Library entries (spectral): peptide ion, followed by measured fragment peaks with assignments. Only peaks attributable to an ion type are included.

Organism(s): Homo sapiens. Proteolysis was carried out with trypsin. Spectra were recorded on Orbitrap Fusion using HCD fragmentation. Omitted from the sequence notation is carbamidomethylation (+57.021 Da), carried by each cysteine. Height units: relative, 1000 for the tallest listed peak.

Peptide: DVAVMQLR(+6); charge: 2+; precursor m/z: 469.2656
143.1179:75 VA-CO internal
171.1124:38 VA internal
181.1386:64 y1
187.1077:876 a2
215.1026:278 b2
260.1061:39 MQ internal
286.1394:147 b3
422.2813:105 y3
553.3226:507 y4
652.3937:352 y5
723.4279:1000 y6
Certainty: 0.99

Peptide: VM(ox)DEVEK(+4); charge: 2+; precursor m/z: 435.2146
133.1271:322 y1-H2O
134.1110:240 y1-NH3
151.1382:434 y1
183.1126:184 b2-CH4SO
247.1102:216 b2
262.1707:376 y2-H2O
280.1806:462 y2
298.1399:62 b3-CH4SO
344.1435:189 DEV internal
362.1376:79 b3
379.2476:293 y3
392.1120:382 M(ox)DE internal
427.1798:284 b4-CH4SO
490.2834:109 y4-H2O
491.1824:303 b4
508.2955:293 y4
526.2497:114 b5-CH4SO
623.3182:805 y5
655.2917:148 b6-CH4SO
706.3539:1000 y6-CH4SO
770.3538:891 y6
Certainty: 0.99